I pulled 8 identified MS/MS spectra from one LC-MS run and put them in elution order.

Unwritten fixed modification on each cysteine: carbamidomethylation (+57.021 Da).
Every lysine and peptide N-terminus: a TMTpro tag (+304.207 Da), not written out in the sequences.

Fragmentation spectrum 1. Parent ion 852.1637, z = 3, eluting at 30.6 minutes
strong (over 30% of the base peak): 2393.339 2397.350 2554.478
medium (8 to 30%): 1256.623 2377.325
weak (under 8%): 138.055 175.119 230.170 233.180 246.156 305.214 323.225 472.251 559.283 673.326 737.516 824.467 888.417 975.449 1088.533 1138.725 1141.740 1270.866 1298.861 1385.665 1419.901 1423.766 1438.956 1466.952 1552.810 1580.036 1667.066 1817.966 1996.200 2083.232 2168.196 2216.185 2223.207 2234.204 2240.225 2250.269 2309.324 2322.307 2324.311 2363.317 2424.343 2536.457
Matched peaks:
| m/z | ion |
|---|---|
| 175.12 | y(1) +R |
| 246.16 | y(2) +A |
| 472.25 | y(4) +PE |
| 559.28 | y(5) +S |
| 673.33 | y(6) +N |
| 888.42 | y(8) +SQ |
| 975.45 | y(9) +S |
| 1088.53 | y(10) +I |
| 1256.62 | y(12) +PA |
| 1385.67 | y(13) +E |
| 1817.97 | y(14) +K |
| 737.52 | b(1) +K |
| 1298.86 | b(3) +KE |
| 1466.95 | b(5) +PA |
| 1580.04 | b(6) +I |
| 1667.07 | b(7) +S |
| 1996.20 | b(10) +SQN |
| 2083.23 | b(11) +S |
| 2309.32 | b(13) +PE |
| 1270.87 | a(3) |
| 1438.96 | a(5) |
| 2554.48 | precursor |
| 305.21 | intact tag |
Peptide candidates:
- KKEPAISSQNSPEAR (confident, 99%)

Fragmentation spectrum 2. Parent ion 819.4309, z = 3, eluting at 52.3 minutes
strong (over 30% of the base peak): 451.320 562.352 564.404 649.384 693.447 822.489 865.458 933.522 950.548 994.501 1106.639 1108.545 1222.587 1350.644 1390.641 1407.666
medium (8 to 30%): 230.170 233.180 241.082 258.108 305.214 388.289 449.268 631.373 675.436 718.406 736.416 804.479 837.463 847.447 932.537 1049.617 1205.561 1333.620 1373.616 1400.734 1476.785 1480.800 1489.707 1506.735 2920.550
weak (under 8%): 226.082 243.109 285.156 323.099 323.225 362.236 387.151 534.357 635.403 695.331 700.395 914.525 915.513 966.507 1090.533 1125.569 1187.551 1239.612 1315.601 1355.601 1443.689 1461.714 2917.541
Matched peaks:
| m/z | ion |
|---|---|
| 451.32 | y(1) +K |
| 564.40 | y(2) +L |
| 693.45 | y(3) +E |
| 822.49 | y(4) +E |
| 950.55 | y(5) +Q |
| 1049.62 | y(6) +V |
| 1106.64 | y(7) +G |
| 362.24 | b(1) +G |
| 449.27 | b(2) +S |
| 562.35 | b(3) +L |
| 649.38 | b(4) +S |
| 736.42 | b(5) +S |
| 865.46 | b(6) +E |
| 994.50 | b(7) +E |
| 1108.55 | b(8) +N |
| 1222.59 | b(9) +N |
| 1350.64 | b(10) +Q |
| 1407.67 | b(11) +G |
| 1506.74 | b(12) +V |
| 675.44 | y(3)-H2O |
| 804.48 | y(4)-H2O |
| 932.54 | y(5)-H2O |
| 933.52 | y(5)-NH3 |
| 631.37 | b(4)-H2O |
| 718.41 | b(5)-H2O |
| 847.45 | b(6)-H2O |
| 1090.53 | b(8)-H2O |
| 1205.56 | b(9)-NH3 |
| 1333.62 | b(10)-NH3 |
| 1390.64 | b(11)-NH3 |
| 1489.71 | b(12)-NH3 |
| 534.36 | a(3) |
| 837.46 | a(6) |
| 966.51 | a(7) |
| 243.11 | internal NQ |
| 258.11 | internal QE |
| 285.16 | internal QGV |
| 387.15 | internal QEE |
| 305.21 | intact tag |
Peptide candidates:
- GSLSSEENNQGVQEELK (confident, 99%)

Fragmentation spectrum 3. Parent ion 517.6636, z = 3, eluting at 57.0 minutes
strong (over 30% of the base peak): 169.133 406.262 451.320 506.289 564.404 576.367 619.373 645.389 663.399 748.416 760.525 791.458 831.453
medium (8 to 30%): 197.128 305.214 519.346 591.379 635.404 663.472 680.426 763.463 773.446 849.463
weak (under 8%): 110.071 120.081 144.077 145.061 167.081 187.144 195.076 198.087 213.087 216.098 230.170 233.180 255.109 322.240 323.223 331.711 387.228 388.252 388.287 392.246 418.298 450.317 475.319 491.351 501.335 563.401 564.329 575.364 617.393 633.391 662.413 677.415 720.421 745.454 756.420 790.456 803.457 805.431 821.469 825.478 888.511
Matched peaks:
| m/z | ion |
|---|---|
| 451.32 | y(1) +K |
| 564.40 | y(2) +L |
| 663.47 | y(3) +V |
| 760.53 | y(4) +P |
| 406.26 | b(1) +T |
| 519.35 | b(2) +L |
| 576.37 | b(3) +G |
| 663.40 | b(4) +S |
| 791.46 | b(5) +Q |
| 888.51 | b(6) +P |
| 501.34 | b(2)-H2O |
| 645.39 | b(4)-H2O |
| 773.45 | b(5)-H2O |
| 491.35 | a(2) |
| 635.40 | a(4) |
| 763.46 | a(5) |
| 145.06 | internal GS |
| 169.13 | internal PV-CO |
| 197.13 | internal PV |
| 198.09 | internal SQ-H2O |
| 216.10 | internal SQ |
| 305.21 | intact tag |
Peptide candidates:
- TLGSQPVLK (confident, 99%)

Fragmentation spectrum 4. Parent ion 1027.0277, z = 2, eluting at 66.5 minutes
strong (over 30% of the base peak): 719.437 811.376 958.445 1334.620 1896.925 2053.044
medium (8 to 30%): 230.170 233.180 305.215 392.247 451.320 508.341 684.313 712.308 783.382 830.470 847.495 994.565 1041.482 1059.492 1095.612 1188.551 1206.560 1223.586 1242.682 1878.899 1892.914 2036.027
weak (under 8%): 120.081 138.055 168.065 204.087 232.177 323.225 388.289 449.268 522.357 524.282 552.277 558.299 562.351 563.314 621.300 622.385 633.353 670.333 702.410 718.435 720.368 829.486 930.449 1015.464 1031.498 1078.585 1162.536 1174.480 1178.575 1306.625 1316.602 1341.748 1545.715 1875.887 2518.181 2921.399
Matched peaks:
| m/z | ion |
|---|---|
| 451.32 | y(1) +K |
| 508.34 | y(2) +G |
| 622.39 | y(3) +N |
| 719.44 | y(4) +P |
| 847.50 | y(5) +Q |
| 994.57 | y(6) +F |
| 1095.61 | y(7) +T |
| 1242.68 | y(8) +F |
| 1341.75 | y(9) +V |
| 392.25 | b(1) +S |
| 552.28 | b(2) +C |
| 712.31 | b(3) +C |
| 811.38 | b(4) +V |
| 958.45 | b(5) +F |
| 1059.49 | b(6) +T |
| 1206.56 | b(7) +F |
| 1334.62 | b(8) +Q |
| 1545.72 | b(10) +PN |
| 702.41 | y(4)-NH3 |
| 830.47 | y(5)-NH3 |
| 1078.59 | y(7)-NH3 |
| 1041.48 | b(6)-H2O |
| 1188.55 | b(7)-H2O |
| 1316.60 | b(8)-H2O |
| 524.28 | a(2) |
| 684.31 | a(3) |
| 783.38 | a(4) |
| 930.45 | a(5) |
| 1031.50 | a(6) |
| 1306.63 | a(8) |
| 2053.04 | precursor |
| 120.08 | F immonium |
| 305.22 | intact tag |
Peptide candidates:
- SCCVFTFQPNGK (confident, 99%)

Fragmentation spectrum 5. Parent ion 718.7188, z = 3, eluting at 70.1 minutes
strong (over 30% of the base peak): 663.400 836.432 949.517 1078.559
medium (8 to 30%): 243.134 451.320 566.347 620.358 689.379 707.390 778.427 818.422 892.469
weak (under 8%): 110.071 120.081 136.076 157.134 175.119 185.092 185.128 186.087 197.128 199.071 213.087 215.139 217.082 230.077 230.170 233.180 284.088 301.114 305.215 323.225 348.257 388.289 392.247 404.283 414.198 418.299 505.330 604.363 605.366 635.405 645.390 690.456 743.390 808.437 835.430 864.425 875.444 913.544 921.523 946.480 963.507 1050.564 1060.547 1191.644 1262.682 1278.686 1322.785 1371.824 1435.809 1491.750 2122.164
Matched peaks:
| m/z | ion |
|---|---|
| 451.32 | y(1) +K |
| 566.35 | y(2) +D |
| 663.40 | y(3) +P |
| 778.43 | y(4) +D |
| 892.47 | y(5) +N |
| 963.51 | y(6) +A |
| 392.25 | b(1) +S |
| 505.33 | b(2) +L |
| 620.36 | b(3) +D |
| 707.39 | b(4) +S |
| 836.43 | b(5) +E |
| 949.52 | b(6) +L |
| 1078.56 | b(7) +E |
| 1191.64 | b(8) +I |
| 1262.68 | b(9) +A |
| 1491.75 | b(11) +ND |
| 645.39 | y(3)-H2O |
| 875.44 | y(5)-NH3 |
| 946.48 | y(6)-NH3 |
| 689.38 | b(4)-H2O |
| 818.42 | b(5)-H2O |
| 1060.55 | b(7)-H2O |
| 808.44 | a(5) |
| 921.52 | a(6) |
| 1050.56 | a(7) |
| 157.13 | internal IA-CO |
| 185.09 | internal DP-CO |
| 185.13 | internal IA |
| 186.09 | internal AN |
| 199.07 | internal SE-H2O |
| 213.09 | internal DP |
| 215.14 | internal EL-CO |
| 217.08 | internal SE |
| 230.08 | internal ND |
| 243.13 | internal EL |
| 301.11 | internal AND |
| 414.20 | internal IAND |
| 305.22 | intact tag |
Peptide candidates:
- SLDSELEIANDPDK (confident, 99%)

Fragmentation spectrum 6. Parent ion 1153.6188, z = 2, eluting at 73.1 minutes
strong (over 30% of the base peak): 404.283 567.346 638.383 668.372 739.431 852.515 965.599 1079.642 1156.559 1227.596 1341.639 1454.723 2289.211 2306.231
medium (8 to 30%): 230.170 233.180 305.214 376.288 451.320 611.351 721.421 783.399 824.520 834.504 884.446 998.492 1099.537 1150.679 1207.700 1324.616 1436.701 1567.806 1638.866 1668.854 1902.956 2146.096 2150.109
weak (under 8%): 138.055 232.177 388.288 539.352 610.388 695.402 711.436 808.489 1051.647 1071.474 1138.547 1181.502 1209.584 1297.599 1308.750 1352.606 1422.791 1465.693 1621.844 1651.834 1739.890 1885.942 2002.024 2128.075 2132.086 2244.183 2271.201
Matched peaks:
| m/z | ion |
|---|---|
| 451.32 | y(1) +K |
| 611.35 | y(2) +C |
| 668.37 | y(3) +G |
| 783.40 | y(4) +D |
| 884.45 | y(5) +T |
| 998.49 | y(6) +N |
| 1099.54 | y(7) +T |
| 1156.56 | y(8) +G |
| 1227.60 | y(9) +A |
| 1341.64 | y(10) +N |
| 1454.72 | y(11) +L |
| 1567.81 | y(12) +I |
| 1668.85 | y(13) +T |
| 1739.89 | y(14) +A |
| 1902.96 | y(15) +Y |
| 404.28 | b(1) +V |
| 567.35 | b(2) +Y |
| 638.38 | b(3) +A |
| 739.43 | b(4) +T |
| 852.52 | b(5) +I |
| 965.60 | b(6) +L |
| 1079.64 | b(7) +N |
| 1150.68 | b(8) +A |
| 1207.70 | b(9) +G |
| 1308.75 | b(10) +T |
| 1422.79 | b(11) +N |
| 1638.87 | b(13) +TD |
| 1138.55 | y(8)-H2O |
| 1209.58 | y(9)-H2O |
| 1324.62 | y(10)-NH3 |
| 1436.70 | y(11)-H2O |
| 1651.83 | y(13)-NH3 |
| 1885.94 | y(15)-NH3 |
| 721.42 | b(4)-H2O |
| 834.50 | b(5)-H2O |
| 1621.84 | b(13)-NH3 |
| 376.29 | a(1) |
| 539.35 | a(2) |
| 610.39 | a(3) |
| 711.44 | a(4) |
| 824.52 | a(5) |
| 1051.65 | a(7) |
| 2306.23 | precursor |
| 305.21 | intact tag |
Peptide candidates:
- VYATILNAGTNTDGCK (confident, 99%)

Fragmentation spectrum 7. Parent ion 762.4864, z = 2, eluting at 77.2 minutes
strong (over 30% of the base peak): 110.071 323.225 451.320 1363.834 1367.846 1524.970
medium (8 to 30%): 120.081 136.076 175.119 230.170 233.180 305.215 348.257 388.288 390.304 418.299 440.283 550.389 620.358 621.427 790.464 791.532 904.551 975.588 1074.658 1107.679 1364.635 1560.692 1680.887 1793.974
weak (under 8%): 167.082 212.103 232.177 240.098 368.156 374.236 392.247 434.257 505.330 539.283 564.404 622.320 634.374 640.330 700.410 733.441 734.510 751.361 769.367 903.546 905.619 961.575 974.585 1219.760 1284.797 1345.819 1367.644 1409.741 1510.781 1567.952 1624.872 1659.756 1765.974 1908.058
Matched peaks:
| m/z | ion |
|---|---|
| 451.32 | y(1) +K |
| 550.39 | y(2) +V |
| 621.43 | y(3) +A |
| 734.51 | y(4) +L |
| 791.53 | y(5) +G |
| 418.30 | b(1) +I |
| 505.33 | b(2) +S |
| 620.36 | b(3) +D |
| 733.44 | b(4) +L |
| 790.46 | b(5) +G |
| 903.55 | b(6) +L |
| 974.59 | b(7) +A |
| 390.30 | a(1) |
| 305.22 | intact tag |
Peptide candidates:
- ISDLGLAVK (confident, 99%)

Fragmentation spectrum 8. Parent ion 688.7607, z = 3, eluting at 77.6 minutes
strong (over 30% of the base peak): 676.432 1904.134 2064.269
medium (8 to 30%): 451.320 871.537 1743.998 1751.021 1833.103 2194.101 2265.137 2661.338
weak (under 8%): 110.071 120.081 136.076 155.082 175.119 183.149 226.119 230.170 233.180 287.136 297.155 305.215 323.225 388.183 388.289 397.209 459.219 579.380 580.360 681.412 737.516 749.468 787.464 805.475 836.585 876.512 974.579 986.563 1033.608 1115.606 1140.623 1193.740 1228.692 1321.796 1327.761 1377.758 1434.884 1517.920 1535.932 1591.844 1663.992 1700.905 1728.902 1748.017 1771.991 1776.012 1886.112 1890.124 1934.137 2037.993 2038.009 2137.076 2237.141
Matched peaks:
| m/z | ion |
|---|---|
| 175.12 | y(1) +R |
| 871.54 | y(7) |
| 986.56 | y(8) +D |
| 1115.61 | y(9) +E |
| 1228.69 | y(10) +L |
| 1327.76 | y(11) +V |
| 737.52 | b(1) +K |
| 836.59 | b(2) +V |
| 1193.74 | b(5) +LED |
| 1321.80 | b(6) +Q |
| 1434.88 | b(7) +L |
| 1535.93 | b(8) +T |
| 1663.99 | b(9) +Q |
| 1517.92 | b(8)-H2O |
| 2064.27 | precursor |
| 305.22 | intact tag |
Peptide candidates:
- KVLEDQLTQILR (probable, 90%)

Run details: Taxonomy: Rattus norvegicus. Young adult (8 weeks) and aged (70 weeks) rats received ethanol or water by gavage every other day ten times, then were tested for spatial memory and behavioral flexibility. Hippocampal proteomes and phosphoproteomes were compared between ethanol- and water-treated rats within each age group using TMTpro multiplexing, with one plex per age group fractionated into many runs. Conditions of this sample: material: hippocampus; time: aged (70 weeks old at start); tmt mix: ethanol gavage and water gavage rats; fraction: 13. The proteins underwent trypsin digestion. Which instrument? Q Exactive HF.